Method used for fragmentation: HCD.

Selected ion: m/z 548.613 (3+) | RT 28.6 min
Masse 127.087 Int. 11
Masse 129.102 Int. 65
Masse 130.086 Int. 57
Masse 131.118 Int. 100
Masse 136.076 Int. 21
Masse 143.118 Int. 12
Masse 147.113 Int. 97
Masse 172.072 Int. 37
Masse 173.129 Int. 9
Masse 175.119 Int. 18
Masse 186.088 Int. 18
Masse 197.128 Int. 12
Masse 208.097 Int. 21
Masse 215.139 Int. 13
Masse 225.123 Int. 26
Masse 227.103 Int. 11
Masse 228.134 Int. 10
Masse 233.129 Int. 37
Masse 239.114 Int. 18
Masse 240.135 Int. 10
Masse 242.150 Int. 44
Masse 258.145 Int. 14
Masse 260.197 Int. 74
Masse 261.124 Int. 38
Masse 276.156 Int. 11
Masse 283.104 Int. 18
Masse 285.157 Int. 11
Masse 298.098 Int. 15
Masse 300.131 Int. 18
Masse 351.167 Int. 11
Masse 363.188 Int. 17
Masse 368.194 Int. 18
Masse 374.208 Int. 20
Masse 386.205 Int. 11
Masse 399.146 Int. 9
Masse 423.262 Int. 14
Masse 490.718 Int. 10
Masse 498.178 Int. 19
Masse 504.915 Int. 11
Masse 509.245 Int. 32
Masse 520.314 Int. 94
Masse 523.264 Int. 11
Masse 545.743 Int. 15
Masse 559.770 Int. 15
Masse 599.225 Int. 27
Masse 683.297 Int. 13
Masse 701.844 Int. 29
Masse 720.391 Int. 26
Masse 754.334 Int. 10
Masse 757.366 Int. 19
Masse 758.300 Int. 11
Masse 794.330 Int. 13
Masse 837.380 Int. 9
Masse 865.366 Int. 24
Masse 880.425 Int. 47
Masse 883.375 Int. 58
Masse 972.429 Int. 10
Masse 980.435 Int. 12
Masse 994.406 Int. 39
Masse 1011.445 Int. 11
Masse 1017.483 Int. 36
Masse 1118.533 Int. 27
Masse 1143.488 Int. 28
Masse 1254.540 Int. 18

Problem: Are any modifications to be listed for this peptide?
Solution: Modified: yes (carbamidomethylation on C8).

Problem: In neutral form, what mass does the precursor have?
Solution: The m/z less the proton mass (1.00728), all multiplied by 3, is 1642.817 Da.

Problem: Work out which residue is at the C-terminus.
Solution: Residue: lysine (K).

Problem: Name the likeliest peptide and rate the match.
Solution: LQGNITHC[+57.0215]AEPYIK 0.99

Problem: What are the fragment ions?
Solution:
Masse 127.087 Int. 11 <unknown>
Masse 129.102 Int. 65 <y1-H2O>
Masse 130.086 Int. 57 <y1-NH3>
Masse 131.118 Int. 100 <unknown>
Masse 136.076 Int. 21 <imm. Y>
Masse 143.118 Int. 12 <unknown>
Masse 147.113 Int. 97 <y1>
Masse 172.072 Int. 37 <int(GN)>
Masse 173.129 Int. 9 <unknown>
Masse 175.119 Int. 18 <unknown>
Masse 186.088 Int. 18 <int(QG)>
Masse 197.128 Int. 12 <int(IT-H2O)>
Masse 208.097 Int. 21 <unknown>
Masse 215.139 Int. 13 <int(IT)>
Masse 225.123 Int. 26 <b2-NH3>
Masse 227.103 Int. 11 <int(EP)>
Masse 228.134 Int. 10 <int(NI)>
Masse 233.129 Int. 37 <int(PY-CO)>
Masse 239.114 Int. 18 <int(TH)>
Masse 240.135 Int. 10 <unknown>
Masse 242.150 Int. 44 <b2>
Masse 258.145 Int. 14 <unknown>
Masse 260.197 Int. 74 <y2>
Masse 261.124 Int. 38 <int(PY)>
Masse 276.156 Int. 11 <unknown>
Masse 283.104 Int. 18 <unknown>
Masse 285.157 Int. 11 <int(GNI)>
Masse 298.098 Int. 15 <int(HC[+57.0215])>
Masse 300.131 Int. 18 <int(QGN)>
Masse 351.167 Int. 11 <unknown>
Masse 363.188 Int. 17 <unknown>
Masse 368.194 Int. 18 <unknown>
Masse 374.208 Int. 20 <int(PYI)>
Masse 386.205 Int. 11 <int(GNIT)>
Masse 399.146 Int. 9 <int(THC[+57.0215])>
Masse 423.262 Int. 14 <y3>
Masse 490.718 Int. 10 <unknown>
Masse 498.178 Int. 19 <int(HC[+57.0215]AE)>
Masse 504.915 Int. 11 <unknown>
Masse 509.245 Int. 32 <y8(2+)>
Masse 520.314 Int. 94 <y4>
Masse 523.264 Int. 11 <unknown>
Masse 545.743 Int. 15 <unknown>
Masse 559.770 Int. 15 <y9(2+)>
Masse 599.225 Int. 27 <unknown>
Masse 683.297 Int. 13 <unknown>
Masse 701.844 Int. 29 <y12(2+)>
Masse 720.391 Int. 26 <y6>
Masse 754.334 Int. 10 <unknown>
Masse 757.366 Int. 19 <y13-NH3(2+)>
Masse 758.300 Int. 11 <unknown>
Masse 794.330 Int. 13 <unknown>
Masse 837.380 Int. 9 <unknown>
Masse 865.366 Int. 24 <unknown>
Masse 880.425 Int. 47 <y7>
Masse 883.375 Int. 58 <unknown>
Masse 972.429 Int. 10 <unknown>
Masse 980.435 Int. 12 <unknown>
Masse 994.406 Int. 39 <unknown>
Masse 1011.445 Int. 11 <unknown>
Masse 1017.483 Int. 36 <y8>
Masse 1118.533 Int. 27 <y9>
Masse 1143.488 Int. 28 <unknown>
Masse 1254.540 Int. 18 <unknown>

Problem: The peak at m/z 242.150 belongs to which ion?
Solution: Ion: b2. m/z: 242.150. Corresponds to the first 2 residues (LQ), charge 1+.

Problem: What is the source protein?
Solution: Dedicator of cytokinesis protein 11 (DOCK11, Q5JSL3), residues 485 to 498.

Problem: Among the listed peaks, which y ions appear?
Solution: y1, y2, y3, y4, y6, y7, y8, y9 and y12.

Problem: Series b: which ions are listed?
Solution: b2.